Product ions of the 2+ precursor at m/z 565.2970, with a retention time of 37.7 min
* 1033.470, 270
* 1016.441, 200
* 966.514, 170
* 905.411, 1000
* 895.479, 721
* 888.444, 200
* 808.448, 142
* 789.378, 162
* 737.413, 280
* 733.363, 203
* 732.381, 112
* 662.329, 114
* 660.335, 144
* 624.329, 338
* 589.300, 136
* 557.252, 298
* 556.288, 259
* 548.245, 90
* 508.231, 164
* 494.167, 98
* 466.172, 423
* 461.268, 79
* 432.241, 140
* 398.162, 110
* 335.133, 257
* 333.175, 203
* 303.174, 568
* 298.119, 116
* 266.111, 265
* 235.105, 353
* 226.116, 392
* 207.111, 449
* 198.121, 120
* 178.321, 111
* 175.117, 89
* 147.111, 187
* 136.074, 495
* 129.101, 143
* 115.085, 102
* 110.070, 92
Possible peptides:
#1 YASALYTAAAK (prob. 99%)
Mods: none | Matched intensity: 37% | Bonds covered: 7 of 10 | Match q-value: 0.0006 | Precursor neutral mass: 1128.579 Da | Order not shown by the fragments: T7-A10
Fragment assignments: y9+ (895.479), Y immonium (136.074), a2+ (207.111), b2+ (235.105), y6+ (624.329), y7+ (737.413), parent-H2O++ (556.288), y1+ (147.111), y10+ (966.514), y1-H2O+ (129.101), y8+ (808.448), y5+ (461.268)

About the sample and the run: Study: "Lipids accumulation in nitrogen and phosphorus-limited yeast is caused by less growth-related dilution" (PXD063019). The study's record names Yarrowia lipolytica and Rhodotorula toruloides. Recorded for this sample: strain: IFO0880; material: cells; method: label-free data-dependent acquisition, Orbitrap Fusion Lumos. Digestion enzyme: trypsin. MS/MS fragmentation: HCD.